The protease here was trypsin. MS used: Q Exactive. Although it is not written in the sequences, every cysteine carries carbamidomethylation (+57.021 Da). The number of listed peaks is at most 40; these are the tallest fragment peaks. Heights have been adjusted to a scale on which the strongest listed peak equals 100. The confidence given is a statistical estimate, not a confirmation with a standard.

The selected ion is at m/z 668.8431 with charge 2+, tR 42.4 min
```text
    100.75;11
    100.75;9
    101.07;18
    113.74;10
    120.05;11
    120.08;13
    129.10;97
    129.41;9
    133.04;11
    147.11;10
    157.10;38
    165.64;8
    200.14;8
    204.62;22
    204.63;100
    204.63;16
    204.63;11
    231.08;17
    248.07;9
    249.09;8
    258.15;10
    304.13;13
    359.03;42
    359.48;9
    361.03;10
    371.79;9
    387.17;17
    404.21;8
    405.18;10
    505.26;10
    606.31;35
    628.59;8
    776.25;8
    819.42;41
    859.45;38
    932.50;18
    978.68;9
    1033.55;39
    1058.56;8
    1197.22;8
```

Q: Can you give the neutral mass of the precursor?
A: Computed: 1335.672 Da. Method: (m/z − 1.00728) × 2.

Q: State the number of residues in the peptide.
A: 12 residues.

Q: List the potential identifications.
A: {"GVM[Oxidation]TINVTTQEK": "99%"}

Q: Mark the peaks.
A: 147.11: y(1); 404.21: y(3); 505.26: y(4); 606.31: y(5); 819.42: y(7); 932.50: y(8); 1033.55: y(9); 157.10: b(2); 304.13: b(3); 405.18: b(4); 258.15: y(2)-H2O; 387.17: b(4)-H2O; 129.10: a(2); 231.08: int M[Oxidation]T-H2O; 249.09: int M[Oxidation]T; 101.07: immonium Q

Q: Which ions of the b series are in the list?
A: b2, b3 and b4.

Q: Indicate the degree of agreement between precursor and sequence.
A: The calculated value is m/z 668.8425, and the resulting error is +0.9 ppm.

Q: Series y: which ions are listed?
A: y1, y3, y4, y5, y7, y8 and y9.